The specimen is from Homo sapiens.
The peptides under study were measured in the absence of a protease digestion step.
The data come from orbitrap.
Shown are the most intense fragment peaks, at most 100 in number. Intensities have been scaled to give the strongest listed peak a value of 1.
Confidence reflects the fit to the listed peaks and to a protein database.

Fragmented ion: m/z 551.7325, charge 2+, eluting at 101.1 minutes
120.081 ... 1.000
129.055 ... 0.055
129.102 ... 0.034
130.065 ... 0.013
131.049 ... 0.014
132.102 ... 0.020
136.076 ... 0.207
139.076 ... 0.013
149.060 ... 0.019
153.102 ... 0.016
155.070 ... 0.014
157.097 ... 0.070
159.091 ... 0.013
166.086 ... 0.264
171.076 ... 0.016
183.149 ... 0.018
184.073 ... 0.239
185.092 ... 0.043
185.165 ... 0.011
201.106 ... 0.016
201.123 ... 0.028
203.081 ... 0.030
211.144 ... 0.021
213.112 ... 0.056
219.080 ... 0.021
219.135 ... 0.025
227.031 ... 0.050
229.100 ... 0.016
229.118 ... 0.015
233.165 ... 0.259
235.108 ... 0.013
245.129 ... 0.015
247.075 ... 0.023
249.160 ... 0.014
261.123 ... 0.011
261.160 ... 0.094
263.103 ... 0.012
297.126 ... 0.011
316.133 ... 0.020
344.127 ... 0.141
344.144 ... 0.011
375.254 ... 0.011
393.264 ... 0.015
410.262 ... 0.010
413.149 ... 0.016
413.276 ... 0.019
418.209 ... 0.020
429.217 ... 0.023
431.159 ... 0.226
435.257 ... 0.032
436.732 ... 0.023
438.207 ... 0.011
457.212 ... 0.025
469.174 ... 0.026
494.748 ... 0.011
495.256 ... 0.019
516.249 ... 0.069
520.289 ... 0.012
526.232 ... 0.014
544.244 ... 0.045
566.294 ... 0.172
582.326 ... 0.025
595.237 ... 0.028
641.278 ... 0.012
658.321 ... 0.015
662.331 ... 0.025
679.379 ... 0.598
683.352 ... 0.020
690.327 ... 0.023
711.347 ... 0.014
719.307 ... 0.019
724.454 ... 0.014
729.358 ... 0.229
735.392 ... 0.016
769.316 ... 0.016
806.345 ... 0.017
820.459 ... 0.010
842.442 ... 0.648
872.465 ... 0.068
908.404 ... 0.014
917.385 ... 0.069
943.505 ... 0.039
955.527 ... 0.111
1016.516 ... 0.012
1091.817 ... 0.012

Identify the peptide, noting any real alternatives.
* SPMDIFDMF (99%)

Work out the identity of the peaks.
120.081 imm F; 157.097 a2; 166.086 y1; 185.092 b2; 297.126 y2; 316.133 b3; 344.127 internal-PMD; 413.149 b4-H2O; 431.159 b4; 457.212 internal-PMDI; 516.249 a5; 526.232 b5-H2O; 544.244 b5; 719.307 internal-PMDIFD; 769.316 y6-H2O; 806.345 b7

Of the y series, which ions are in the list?
y1 and y2.

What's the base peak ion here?
Identity of m/z 120.081: imm F - the immonium ion of phenylalanine.